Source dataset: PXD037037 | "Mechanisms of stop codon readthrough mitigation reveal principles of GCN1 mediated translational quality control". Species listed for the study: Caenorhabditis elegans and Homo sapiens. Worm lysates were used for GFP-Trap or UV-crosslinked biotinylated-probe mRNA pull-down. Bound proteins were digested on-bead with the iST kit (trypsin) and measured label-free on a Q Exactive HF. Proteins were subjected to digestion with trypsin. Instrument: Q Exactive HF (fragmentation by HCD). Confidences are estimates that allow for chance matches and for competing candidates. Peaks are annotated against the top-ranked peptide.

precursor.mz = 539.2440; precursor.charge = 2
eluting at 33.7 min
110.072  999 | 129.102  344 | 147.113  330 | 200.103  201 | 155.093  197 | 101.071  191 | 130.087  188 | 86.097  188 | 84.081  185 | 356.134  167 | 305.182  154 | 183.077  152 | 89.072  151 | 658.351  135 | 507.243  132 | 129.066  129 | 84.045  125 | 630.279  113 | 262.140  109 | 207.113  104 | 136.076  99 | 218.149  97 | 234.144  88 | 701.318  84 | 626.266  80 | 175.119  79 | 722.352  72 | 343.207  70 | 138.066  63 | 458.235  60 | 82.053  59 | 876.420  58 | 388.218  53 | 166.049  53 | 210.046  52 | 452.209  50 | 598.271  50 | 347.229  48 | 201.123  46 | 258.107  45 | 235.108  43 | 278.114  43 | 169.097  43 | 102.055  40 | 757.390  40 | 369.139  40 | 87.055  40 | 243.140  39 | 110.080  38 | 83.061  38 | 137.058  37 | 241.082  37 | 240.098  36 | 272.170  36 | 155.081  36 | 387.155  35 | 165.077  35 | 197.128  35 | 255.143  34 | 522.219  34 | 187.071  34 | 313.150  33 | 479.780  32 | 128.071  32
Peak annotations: 147.11 y1 +K, 218.15 y2 +A, 305.18 y3 +S, 452.21 y4 +M[Oxidation], 722.35 y8, 356.13 b2 +HW[Dioxidation], 626.27 b6, 387.16 b7++ +M[Oxidation], 129.10 y1-H2O, 130.09 y1-NH3, 201.12 y2-NH3, 388.22 y4-CH4SO, 658.35 y8-CH4SO, 876.42 y9-CH4SO, 598.27 a6, 507.24 p-CH4SO++, 84.08 imm. K-NH3, 110.07 imm. H
Match: HW[Dioxidation]GGGVM[Oxidation]SAK
ID confidence: 90%
Molecular formula: C45H68N14O15S; Error: +2.3 ppm; Share of listed intensity explained: 49%; Bonds covered: 5 of 9; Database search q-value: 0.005